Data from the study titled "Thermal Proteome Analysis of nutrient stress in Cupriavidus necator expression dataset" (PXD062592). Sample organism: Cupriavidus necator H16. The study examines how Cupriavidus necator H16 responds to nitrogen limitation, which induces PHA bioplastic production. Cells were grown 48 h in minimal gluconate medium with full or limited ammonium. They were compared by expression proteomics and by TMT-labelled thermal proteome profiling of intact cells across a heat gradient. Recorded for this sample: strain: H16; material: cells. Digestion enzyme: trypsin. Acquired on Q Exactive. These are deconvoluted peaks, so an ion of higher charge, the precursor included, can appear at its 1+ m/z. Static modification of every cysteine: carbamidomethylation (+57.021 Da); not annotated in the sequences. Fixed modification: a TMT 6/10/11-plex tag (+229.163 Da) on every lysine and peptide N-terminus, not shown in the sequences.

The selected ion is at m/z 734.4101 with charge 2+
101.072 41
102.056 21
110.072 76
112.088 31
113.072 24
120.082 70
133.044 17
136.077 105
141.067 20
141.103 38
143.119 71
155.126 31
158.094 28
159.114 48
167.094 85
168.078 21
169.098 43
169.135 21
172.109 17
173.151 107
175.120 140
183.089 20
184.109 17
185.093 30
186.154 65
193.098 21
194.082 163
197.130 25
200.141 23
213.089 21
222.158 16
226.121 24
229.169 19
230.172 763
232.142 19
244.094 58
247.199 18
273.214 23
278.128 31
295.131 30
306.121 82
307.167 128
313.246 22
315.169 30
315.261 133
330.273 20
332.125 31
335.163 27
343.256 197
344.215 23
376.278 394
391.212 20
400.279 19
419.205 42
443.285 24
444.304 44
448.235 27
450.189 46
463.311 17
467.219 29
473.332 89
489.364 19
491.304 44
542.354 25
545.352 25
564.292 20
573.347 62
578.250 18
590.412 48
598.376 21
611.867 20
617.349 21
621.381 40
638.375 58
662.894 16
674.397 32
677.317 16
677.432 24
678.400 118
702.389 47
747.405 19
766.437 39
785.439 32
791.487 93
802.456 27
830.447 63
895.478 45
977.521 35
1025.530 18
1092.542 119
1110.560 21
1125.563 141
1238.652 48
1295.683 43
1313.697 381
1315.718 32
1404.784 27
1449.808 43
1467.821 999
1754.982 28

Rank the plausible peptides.
- ITEEQFDK, confident

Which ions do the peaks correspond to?
1467.821 (precursor), 230.172 (cleaved tag), 376.278 (y(1)), 343.256 (b(1)), 1125.563 (y(7)), 315.261 (a(1)), 1092.542 (b(7)), 120.082 (immonium F), 830.447 (b(5)), 573.347 (b(3)), 638.375 (y(3)), 702.389 (b(4)), 895.478 (y(5)), 444.304 (b(2)), 491.304 (y(2)), 101.072 (immonium Q), 766.437 (y(4)), 977.521 (b(6)), 674.397 (a(4)), 802.456 (a(5)), 448.235 (y(5)^2), 545.352 (a(3)), 102.056 (immonium E)

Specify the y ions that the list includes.
y1, y2, y3, y4, y5 and y7.